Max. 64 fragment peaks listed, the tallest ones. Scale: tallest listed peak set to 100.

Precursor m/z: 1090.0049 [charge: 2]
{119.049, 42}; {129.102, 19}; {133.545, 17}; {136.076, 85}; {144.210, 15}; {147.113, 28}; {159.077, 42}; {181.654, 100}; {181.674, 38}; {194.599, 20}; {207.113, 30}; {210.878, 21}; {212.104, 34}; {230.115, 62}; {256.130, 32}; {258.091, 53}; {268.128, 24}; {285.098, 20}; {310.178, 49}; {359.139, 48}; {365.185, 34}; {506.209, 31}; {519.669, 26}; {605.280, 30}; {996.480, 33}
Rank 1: TGAYAPC(cam)TFVDEQSGTALYK
Confidence in the match: 0.90
Modifications: carbamidomethylation on C7; Precursor mass error: +0.6 ppm; Cleavages seen: 4 of 19; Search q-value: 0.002; Protein match: Probable CDP-diacylglycerol pyrophosphatase (cdh, P9WPG9); Taxon: Mycobacterium tuberculosis; Observed mass: 2177.995 Da
Annotation: 147.113 [y1] | 310.178 [y2] | 159.077 [b2] | 230.115 [b3] | 129.102 [y1-H2O] | 212.104 [b3-H2O] | 359.139 [internal PC(cam)T] | 506.209 [internal PC(cam)TF] | 605.280 [internal PC(cam)TFV] | 136.076 [imm Y]

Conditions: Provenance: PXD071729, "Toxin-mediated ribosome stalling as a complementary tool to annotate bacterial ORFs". Sample origin: Mycobacterium tuberculosis H37Rv. Peptides were generated by digestion with trypsin. The instrument used was Orbitrap Eclipse.